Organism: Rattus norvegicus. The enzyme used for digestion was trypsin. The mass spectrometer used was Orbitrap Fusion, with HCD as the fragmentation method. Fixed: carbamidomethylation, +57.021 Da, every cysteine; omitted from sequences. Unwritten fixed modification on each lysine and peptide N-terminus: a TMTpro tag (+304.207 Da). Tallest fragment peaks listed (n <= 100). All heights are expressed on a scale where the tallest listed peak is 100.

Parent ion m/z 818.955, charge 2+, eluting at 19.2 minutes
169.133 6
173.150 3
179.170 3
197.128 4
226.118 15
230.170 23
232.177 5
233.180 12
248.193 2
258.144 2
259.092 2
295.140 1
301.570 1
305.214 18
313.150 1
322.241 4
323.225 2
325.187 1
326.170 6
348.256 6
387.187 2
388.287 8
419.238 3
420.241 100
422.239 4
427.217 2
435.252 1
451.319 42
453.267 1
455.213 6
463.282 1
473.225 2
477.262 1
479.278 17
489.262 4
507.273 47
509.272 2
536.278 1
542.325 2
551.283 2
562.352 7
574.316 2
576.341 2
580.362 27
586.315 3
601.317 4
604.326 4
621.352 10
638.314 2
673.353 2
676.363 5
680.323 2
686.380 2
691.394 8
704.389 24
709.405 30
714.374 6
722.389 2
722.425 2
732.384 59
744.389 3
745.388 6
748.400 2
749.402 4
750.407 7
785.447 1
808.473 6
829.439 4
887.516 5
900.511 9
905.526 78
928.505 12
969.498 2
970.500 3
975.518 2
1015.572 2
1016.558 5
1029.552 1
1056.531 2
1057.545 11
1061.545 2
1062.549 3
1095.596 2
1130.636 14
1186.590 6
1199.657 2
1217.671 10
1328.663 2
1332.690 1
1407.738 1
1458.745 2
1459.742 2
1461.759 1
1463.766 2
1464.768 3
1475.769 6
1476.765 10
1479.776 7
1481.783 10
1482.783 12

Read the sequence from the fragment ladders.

The precursor, m/z 818.955 with charge state 2+, has neutral mass 1635.895 Da.

The y series is read from the C-terminus and starts from water plus a proton (19.018):
y1 451.319: +432.301 = K(+304.21)
y2 580.362: +129.043 = E
y3 709.405: +129.043 = E
y4 808.473: +99.068 = V
y5 905.526: +97.053 = P
y7 1130.636: +225.110 = a gap that fits P + Q (order open)
y8 1217.671: +87.035 = S
From: last y ion; to: whole peptide (MH+); difference: 419.23 = D with the terminal +304.21

From the N-terminus, the b series, with one proton (1.007) as its origin:
b1 420.241: +419.234 = D with the terminal +304.21
b2 507.273: +87.032 = S
b3 604.326: +97.053 = P
b4 732.384: +128.058 = Q
b5 829.439: +97.055 = P
b6 928.505: +99.066 = V
b7 1057.545: +129.040 = E
b8 1186.590: +129.045 = E
Between the last b ion and the whole peptide (MH+ - H2O): 432.30 = K(+304.21)

It matches DSPQPVEEK, which is 1635.896 Da by calculation.

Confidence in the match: near certain, 99%
Assignments: 451.319 (y_1); 580.362 (y_2); 709.405 (y_3); 808.473 (y_4); 905.526 (y_5); 453.267 (y_5++); 1130.636 (y_7); 1217.671 (y_8); 420.241 (b_1); 507.273 (b_2); 604.326 (b_3); 732.384 (b_4); 829.439 (b_5); 928.505 (b_6); 1057.545 (b_7); 1186.590 (b_8); 562.352 (y_2-H2O); 691.394 (y_3-H2O); 887.516 (y_5-H2O); 1015.572 (y_6-H2O); 1016.558 (y_6-NH3); 1199.657 (y_8-H2O); 489.262 (b_2-H2O); 586.315 (b_3-H2O); 714.374 (b_4-H2O); 479.278 (a_2); 704.389 (a_4); 900.511 (a_6); 1029.552 (a_7); 169.133 (int. PV-CO); 197.128 (int. PV); 226.118 (int. PQ); 259.092 (int. EE); 295.140 (int. SPQ-H2O); 313.150 (int. SPQ); 325.187 (int. QPV); 326.170 (int. PVE); 422.239 (int. PQPV); 455.213 (int. PVEE); 551.283 (int. PQPVE); 680.323 (int. PQPVEE); 305.214 (cleaved tag)